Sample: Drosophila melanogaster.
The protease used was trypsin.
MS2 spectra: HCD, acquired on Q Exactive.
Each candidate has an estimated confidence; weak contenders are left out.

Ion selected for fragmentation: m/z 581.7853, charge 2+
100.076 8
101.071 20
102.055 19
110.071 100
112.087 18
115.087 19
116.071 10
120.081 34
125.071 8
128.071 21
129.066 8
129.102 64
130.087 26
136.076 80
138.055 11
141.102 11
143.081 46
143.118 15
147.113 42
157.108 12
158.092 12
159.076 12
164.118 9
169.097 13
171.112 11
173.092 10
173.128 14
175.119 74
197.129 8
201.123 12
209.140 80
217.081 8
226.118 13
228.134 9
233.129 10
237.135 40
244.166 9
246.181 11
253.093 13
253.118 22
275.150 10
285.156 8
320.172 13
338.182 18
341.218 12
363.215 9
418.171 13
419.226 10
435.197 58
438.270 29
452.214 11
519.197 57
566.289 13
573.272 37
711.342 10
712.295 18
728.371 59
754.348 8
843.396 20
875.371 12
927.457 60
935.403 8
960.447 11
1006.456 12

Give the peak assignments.
y1 +R (175.119); y5 (728.371); y6 +N[Deamidated] (843.396); y7 +Y (1006.456); b2 +RY (320.172); b3 +N[Deamidated] (435.197); b5 +NY (712.295); b6 +Y (875.371); y1-H2O (157.108); y1-NH3 (158.092); y5-NH3 (711.342); b3-NH3 (418.171); precursor-NH3++ (573.272); R-NH3 immonium (112.087); Y immonium (136.076)

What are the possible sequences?
1. RYN[Deamidated]NYYLR - almost certain, 99%

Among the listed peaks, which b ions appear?
b2, b3, b5 and b6.